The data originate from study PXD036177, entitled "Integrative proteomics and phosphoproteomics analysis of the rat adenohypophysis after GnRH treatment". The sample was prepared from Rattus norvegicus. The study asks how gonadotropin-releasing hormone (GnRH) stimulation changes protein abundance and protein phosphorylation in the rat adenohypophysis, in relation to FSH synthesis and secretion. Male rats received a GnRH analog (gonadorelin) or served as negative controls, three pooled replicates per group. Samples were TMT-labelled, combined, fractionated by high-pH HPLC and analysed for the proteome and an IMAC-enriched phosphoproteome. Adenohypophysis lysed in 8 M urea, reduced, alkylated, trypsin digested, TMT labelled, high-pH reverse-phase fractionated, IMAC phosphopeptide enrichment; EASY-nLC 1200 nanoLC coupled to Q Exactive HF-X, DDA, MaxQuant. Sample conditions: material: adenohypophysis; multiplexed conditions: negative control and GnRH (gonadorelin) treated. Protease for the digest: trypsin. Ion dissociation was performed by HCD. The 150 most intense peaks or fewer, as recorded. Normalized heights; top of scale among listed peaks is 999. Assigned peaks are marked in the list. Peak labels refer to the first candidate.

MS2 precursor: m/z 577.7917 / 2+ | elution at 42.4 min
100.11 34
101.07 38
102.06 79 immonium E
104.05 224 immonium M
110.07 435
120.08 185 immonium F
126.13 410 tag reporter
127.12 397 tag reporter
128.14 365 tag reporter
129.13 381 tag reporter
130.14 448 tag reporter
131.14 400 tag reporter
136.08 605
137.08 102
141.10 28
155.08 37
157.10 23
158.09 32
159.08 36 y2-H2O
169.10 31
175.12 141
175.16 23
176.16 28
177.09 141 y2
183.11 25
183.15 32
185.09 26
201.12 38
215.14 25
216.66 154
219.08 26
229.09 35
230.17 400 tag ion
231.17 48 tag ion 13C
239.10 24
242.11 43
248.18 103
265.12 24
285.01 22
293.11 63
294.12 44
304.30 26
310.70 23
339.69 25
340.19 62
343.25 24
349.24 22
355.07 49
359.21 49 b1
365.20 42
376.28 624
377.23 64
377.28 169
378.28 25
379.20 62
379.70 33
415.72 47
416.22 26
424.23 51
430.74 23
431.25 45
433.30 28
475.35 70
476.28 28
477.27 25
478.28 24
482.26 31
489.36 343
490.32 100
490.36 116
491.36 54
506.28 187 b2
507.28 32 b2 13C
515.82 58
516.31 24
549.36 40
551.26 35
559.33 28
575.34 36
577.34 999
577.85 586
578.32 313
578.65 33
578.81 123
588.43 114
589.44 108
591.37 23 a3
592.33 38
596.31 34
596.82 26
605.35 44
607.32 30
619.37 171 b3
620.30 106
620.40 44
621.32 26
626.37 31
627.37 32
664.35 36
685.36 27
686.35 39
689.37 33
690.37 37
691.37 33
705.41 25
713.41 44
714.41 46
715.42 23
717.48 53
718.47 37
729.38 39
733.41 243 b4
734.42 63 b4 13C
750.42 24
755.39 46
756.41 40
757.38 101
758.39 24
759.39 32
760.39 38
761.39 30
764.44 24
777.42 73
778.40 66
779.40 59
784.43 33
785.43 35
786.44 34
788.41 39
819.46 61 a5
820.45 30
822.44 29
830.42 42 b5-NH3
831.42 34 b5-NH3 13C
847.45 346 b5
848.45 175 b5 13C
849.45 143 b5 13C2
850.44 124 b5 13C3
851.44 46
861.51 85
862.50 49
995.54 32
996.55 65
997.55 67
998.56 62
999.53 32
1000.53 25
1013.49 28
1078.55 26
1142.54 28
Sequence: (tmt)-EFLNNMSA - 0.95
Explained intensity: 36% | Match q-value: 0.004 | Protein: Lysophospholipase D GDPD1 (Gdpd1, Q0VGK4)